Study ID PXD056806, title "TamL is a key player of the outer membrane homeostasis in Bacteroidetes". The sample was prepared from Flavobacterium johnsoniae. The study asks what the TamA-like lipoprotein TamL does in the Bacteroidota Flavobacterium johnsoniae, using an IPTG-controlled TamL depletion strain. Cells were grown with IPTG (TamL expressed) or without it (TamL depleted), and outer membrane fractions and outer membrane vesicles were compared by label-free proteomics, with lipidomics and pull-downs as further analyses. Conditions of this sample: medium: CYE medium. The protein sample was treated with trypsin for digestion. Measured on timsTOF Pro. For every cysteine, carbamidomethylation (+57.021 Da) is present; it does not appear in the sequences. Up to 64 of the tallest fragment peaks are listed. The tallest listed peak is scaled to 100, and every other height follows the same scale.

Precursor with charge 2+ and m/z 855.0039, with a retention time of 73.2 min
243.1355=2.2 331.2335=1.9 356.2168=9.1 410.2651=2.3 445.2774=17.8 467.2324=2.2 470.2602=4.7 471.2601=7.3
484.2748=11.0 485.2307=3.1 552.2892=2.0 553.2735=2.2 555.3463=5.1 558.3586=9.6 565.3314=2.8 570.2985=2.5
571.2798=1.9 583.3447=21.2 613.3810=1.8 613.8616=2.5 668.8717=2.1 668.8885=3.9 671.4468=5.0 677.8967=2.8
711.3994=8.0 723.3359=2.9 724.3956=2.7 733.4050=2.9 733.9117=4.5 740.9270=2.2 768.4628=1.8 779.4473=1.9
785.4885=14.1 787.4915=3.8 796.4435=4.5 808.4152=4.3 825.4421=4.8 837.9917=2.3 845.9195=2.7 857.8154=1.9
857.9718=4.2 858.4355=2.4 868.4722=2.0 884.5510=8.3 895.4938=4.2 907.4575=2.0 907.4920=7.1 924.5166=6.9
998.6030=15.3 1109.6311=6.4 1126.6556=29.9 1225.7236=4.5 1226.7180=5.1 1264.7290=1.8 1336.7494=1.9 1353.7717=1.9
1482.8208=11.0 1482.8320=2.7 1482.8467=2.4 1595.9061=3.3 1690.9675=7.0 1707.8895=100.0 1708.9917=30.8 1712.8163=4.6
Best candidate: IIEQVQNVNLINALK 0.99
Modified residues: none
Molecular formula: C76H133N21O23
Monoisotopic mass: 1707.9883 Da
Explained intensity: 58%
Bond coverage: 12 of 14
Species: Flavobacterium johnsoniae
Measured neutral mass: 1707.993 Da
Ion assignments: 243.1355 -> int IE, 331.2335 -> y3+, 356.2168 -> b3+, 445.2774 -> y4+, 470.2602 -> int IEQV, 484.2748 -> b4+, 485.2307 -> int EQVQ, 555.3463 -> a5+, 558.3586 -> y5+, 565.3314 -> b5-H2O+, 583.3447 -> b5+, 668.8885 -> y12-NH3++, 671.4468 -> y6+, 711.3994 -> b6+, 733.4050 -> y13-NH3++, 733.9117 -> y13-NH3++ 13C, 768.4628 -> y7-NH3+, 785.4885 -> y7+, 808.4152 -> b7-NH3+, 825.4421 -> b7+, 884.5510 -> y8+, 907.4920 -> b8-NH3+, 924.5166 -> b8+, 998.6030 -> y9+, 1109.6311 -> y10-NH3+, 1126.6556 -> y10+, 1225.7236 -> y11+, 1226.7180 -> y11+ 13C, 1264.7290 -> b11+, 1336.7494 -> y12-NH3+, 1353.7717 -> y12+, 1482.8320 -> y13+, 1595.9061 -> y14+, 1708.9917 -> parent+